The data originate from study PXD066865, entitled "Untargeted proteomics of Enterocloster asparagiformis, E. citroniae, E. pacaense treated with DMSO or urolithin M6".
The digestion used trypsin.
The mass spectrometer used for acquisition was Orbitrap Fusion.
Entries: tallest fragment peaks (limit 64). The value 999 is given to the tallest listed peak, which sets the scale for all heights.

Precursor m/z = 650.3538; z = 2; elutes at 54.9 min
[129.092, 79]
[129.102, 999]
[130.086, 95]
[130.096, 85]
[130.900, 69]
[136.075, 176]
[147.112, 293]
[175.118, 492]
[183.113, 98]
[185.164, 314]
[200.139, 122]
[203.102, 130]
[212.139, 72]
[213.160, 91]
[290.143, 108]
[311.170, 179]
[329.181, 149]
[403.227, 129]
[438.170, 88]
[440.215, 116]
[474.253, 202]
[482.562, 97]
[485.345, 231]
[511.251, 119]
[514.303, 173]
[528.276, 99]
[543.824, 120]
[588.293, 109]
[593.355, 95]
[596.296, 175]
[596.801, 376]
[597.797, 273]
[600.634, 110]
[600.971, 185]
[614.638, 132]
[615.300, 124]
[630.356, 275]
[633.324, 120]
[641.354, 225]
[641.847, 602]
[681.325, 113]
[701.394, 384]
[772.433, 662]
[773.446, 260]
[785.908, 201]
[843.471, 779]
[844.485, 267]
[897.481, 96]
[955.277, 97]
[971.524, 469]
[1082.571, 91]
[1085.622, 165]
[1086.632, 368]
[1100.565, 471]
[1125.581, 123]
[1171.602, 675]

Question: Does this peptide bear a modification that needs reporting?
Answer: No reportable modification.

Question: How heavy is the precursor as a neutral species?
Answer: By the relation M = (m/z − 1.00728) × 2, M is 1298.693 Da.

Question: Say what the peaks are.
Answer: 175.118 y(1) | 290.143 y(2) | 403.227 y(3) | 630.356 y(5) | 701.394 y(6) | 772.433 y(7) | 843.471 y(8) | 971.524 y(9) | 1100.565 y(10) | 1171.602 y(11) | 200.139 b(2) | 329.181 b(3) | 528.276 b(5) | 897.481 b(9) | 1125.581 b(11) | 183.113 b(2)-NH3 | 311.170 b(3)-H2O | 440.215 b(4)-NH3 | 511.251 b(5)-NH3

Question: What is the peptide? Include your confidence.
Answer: KAEQAAANILDR
Certainty: confident, 99%

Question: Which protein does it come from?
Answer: Putative ATP synthase, subunit E (CLOSTASPAR_06222, C0DAB9, [Clostridium] asparagiforme), residues 51 to 62.

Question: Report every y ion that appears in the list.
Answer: y1, y2, y3, y5, y6, y7, y8, y9, y10 and y11.

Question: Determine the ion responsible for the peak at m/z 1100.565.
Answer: The identity of the m/z 1100.565 peak is y(10): the last 10 residues (EQAAANILDR), charge 1+.

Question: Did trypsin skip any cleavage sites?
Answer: 1, namely after K1.